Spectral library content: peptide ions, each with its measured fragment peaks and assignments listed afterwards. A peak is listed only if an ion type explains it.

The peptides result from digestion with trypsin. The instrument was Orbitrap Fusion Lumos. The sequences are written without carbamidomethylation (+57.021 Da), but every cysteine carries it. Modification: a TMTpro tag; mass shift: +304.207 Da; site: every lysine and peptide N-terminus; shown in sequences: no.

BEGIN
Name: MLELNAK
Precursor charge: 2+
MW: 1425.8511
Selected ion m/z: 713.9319
# 质荷比 | 相对强度 | 归属
305.214 | 45 | cleaved tag
408.260 | 22 | a1+
436.255 | 100 | b1+
451.321 | 62 | y1+
522.357 | 44 | y2+
549.339 | 38 | b2+
636.401 | 47 | y3+
650.386 | 13 | a3+
678.383 | 77 | b3+
749.484 | 34 | y4+
791.466 | 29 | b4+
878.526 | 28 | y5+
905.509 | 26 | b5+
976.548 | 16 | b6+
991.613 | 16 | y6+
END
How sure: 99%

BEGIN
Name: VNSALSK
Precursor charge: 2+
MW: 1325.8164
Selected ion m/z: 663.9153
# 质荷比 | 相对强度 | 归属
305.214 | 52 | cleaved tag
376.288 | 43 | a1+
404.283 | 100 | b1+
451.320 | 56 | y1+
518.325 | 38 | b2+
538.352 | 97 | y2+
577.362 | 17 | a3+
605.357 | 40 | b3+
648.402 | 18 | a4+
651.435 | 51 | y3+
655.402 | 33 | precursor-NH3++
658.382 | 13 | b4-H2O+
676.395 | 91 | b4+
722.474 | 37 | y4+
761.486 | 12 | a5+
789.479 | 79 | b5+
791.490 | 6 | y5-H2O+
809.505 | 40 | y5+
858.502 | 8 | b6-H2O+
876.513 | 37 | b6+
923.547 | 91 | y6+
END
How sure: 99%